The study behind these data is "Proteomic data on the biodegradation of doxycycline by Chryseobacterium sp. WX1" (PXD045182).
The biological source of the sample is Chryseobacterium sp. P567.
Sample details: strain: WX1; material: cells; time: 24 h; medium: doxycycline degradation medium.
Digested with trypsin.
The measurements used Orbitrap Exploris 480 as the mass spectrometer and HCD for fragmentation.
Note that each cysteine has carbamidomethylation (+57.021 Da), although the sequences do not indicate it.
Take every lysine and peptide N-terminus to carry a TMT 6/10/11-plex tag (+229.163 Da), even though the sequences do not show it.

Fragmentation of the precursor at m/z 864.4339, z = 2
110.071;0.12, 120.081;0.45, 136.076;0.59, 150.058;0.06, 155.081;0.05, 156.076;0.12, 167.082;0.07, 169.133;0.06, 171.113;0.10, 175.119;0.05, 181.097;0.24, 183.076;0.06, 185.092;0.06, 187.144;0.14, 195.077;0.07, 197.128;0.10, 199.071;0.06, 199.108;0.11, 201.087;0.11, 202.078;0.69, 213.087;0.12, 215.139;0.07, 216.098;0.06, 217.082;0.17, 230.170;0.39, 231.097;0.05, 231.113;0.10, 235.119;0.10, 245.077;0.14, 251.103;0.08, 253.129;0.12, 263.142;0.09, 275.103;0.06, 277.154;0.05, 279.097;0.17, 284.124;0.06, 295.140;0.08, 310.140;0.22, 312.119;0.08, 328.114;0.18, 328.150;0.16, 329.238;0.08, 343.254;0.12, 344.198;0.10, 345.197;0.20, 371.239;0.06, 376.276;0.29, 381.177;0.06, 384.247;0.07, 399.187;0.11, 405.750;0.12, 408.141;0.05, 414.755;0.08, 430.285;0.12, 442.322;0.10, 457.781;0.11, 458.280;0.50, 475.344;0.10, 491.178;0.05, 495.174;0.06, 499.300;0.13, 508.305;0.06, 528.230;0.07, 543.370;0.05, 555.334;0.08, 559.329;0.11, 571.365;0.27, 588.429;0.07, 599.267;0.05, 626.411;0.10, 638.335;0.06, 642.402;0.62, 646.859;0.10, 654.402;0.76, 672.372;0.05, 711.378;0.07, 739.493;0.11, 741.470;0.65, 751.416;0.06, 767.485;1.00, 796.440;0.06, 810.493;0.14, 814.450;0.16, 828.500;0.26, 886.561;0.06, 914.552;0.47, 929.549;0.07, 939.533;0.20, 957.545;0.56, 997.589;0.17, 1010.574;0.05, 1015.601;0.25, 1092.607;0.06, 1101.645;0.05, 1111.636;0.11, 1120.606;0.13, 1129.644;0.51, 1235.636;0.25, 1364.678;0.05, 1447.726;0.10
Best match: LVEAVSEYDETLM (99%)
Modifications: only the fixed ones | Molecular formula: C73[13C]4H123N14[15N]O27S | Calculated monoisotopic mass: 1726.8538 Da | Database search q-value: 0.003 | Stretches of unproven order: none
Identified fragments:
150.058 → y1
263.142 → y2
343.254 → b1
442.322 → b2
571.365 → b3
642.402 → b4
741.470 → b5
828.500 → b6
957.545 → b7
1120.606 → b8
1235.636 → b9
1364.678 → b10
810.493 → b6-18
939.533 → b7-18
1447.726 → b11-18
543.370 → a3
929.549 → a7
1092.607 → a8
408.141 → internal-EYD
495.174 → internal-SEYD
136.076 → imm Y
230.170 → tag ion